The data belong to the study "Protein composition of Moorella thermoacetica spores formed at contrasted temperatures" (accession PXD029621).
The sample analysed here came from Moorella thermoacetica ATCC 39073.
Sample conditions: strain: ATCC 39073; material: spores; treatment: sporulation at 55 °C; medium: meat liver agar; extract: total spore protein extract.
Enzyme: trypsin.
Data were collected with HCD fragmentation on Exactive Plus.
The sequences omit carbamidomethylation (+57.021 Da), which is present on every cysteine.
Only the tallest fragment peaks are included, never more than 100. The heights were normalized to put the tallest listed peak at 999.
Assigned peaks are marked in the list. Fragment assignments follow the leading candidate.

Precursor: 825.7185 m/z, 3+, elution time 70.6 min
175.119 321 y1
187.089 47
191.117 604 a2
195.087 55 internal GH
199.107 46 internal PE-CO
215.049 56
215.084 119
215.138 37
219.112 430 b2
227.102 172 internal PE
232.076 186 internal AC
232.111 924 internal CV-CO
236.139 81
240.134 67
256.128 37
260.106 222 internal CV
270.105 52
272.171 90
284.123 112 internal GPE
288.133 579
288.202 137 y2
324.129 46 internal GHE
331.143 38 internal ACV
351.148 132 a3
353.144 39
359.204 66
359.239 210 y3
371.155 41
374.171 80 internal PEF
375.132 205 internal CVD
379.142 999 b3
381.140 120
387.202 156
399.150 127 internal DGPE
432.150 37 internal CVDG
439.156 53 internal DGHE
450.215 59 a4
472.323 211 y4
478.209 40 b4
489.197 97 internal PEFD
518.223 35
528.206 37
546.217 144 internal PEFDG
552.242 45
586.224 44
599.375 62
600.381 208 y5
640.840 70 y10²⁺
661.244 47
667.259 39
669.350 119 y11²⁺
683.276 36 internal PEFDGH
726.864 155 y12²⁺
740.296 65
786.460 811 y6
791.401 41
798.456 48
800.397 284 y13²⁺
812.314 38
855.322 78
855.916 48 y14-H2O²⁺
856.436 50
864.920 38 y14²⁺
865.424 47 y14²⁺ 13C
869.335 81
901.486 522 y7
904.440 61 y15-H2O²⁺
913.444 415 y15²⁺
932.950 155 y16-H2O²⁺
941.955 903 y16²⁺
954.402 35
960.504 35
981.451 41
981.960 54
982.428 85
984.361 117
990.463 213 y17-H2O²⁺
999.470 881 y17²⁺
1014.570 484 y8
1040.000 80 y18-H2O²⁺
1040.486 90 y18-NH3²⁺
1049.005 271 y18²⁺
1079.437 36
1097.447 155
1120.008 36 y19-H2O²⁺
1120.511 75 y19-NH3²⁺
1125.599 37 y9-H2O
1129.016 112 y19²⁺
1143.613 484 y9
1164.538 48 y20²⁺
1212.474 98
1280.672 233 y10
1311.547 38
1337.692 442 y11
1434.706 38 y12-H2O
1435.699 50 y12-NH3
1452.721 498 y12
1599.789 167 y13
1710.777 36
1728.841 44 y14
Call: FACVDGPEFDGHEIDWQLALR (prob. 0.99)
Modifications: only the fixed ones | Calculated monoisotopic mass: 2474.1325 Da | Precursor mass error: +0.5 ppm | Cleavages seen: 20 of 20 | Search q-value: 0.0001 | Precursor neutral mass: 2474.134 Da